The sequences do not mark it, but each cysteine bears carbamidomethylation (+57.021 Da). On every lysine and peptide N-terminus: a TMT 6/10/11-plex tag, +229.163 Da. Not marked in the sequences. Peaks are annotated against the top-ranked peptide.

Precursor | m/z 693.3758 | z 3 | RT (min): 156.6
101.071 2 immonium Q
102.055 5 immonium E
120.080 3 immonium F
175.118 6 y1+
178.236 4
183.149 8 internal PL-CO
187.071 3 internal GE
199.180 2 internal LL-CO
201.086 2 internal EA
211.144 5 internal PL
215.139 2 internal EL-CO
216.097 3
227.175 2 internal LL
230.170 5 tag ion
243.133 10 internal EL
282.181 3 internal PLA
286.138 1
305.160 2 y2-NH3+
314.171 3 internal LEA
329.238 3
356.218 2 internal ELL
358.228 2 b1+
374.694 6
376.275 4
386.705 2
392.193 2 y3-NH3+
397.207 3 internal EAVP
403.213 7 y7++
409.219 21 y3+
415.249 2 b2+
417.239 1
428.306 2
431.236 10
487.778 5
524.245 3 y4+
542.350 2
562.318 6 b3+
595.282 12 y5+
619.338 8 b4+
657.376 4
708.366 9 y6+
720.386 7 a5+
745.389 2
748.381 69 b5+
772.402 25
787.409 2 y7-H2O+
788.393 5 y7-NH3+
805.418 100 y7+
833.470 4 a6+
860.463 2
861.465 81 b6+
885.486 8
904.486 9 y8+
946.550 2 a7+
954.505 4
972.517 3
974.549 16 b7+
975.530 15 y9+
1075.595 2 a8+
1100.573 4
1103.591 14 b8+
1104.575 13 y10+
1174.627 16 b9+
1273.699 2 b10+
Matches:
* QGFGELLEAVPLADSFR [almost certain, 99%]
PTMs: only the fixed ones; Formula: C92[13C]4H149N22[15N]O28; Calculated mass: 2077.1047 Da; Precursor error: +0.4 ppm; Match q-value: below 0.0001; Protein's organism: Felis catus; Order taken from the database: S15-F16

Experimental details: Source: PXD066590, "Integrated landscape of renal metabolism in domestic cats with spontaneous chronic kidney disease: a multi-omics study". The sample was obtained from Felis catus. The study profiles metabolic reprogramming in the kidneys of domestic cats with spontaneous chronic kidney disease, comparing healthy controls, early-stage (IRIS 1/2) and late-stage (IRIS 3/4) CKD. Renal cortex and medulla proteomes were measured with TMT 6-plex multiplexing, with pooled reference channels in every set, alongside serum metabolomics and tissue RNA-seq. Experimental condition: material: kidney cortex. Proteins were digested with trypsin. Data acquired on Orbitrap Fusion Lumos.